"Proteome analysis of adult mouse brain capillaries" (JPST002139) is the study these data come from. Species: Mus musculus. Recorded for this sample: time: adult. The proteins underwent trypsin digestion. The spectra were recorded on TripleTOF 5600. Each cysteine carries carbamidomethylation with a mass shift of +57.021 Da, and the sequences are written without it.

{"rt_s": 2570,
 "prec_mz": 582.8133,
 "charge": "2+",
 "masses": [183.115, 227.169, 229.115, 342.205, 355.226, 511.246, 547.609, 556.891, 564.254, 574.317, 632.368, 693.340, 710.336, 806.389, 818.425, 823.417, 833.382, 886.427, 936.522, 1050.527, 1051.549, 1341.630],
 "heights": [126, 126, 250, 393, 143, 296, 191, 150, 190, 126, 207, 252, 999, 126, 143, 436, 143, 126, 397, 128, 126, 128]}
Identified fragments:
* 229.115 = b2
* 342.205 = b3
* 511.246 = y4
* 710.336 = y6
* 806.389 = y7-NH3
* 823.417 = y7
* 936.522 = y8
* 1051.549 = y9
Candidate: LDLLQANSYK
Chance of being right: 0.99
Modified residues: none
Error: -5.7 ppm
Cleavages seen: 5 of 9
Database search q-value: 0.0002
Protein's organism: Mus musculus
Observed mass: 1163.612 Da